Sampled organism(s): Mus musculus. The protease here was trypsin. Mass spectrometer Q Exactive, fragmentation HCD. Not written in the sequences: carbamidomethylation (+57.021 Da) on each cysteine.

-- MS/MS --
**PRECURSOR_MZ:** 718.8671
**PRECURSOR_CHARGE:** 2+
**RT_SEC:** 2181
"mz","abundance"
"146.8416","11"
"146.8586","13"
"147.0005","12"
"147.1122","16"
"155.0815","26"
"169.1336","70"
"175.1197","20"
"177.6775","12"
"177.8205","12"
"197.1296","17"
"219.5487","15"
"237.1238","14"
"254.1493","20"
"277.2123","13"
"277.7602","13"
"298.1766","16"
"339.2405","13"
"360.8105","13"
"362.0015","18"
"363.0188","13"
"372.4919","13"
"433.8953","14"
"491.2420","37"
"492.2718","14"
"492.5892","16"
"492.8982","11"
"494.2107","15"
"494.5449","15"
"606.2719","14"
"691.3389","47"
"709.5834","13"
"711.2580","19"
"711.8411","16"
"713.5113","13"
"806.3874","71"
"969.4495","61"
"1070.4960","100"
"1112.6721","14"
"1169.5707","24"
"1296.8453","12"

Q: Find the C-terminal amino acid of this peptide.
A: Arginine (R)

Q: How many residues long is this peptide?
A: 13 residues.

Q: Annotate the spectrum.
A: 175.1197: y1; 491.2420: y4; 606.2719: y5; 806.3874: y7; 969.4495: y8; 1070.4960: y9; 1169.5707: y10; 254.1493: int(GPV); 298.1766: int(PVT)

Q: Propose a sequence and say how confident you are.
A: IGPVTYSLDGCVR - 0.99

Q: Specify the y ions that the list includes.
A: y1, y4, y5, y7, y8, y9 and y10.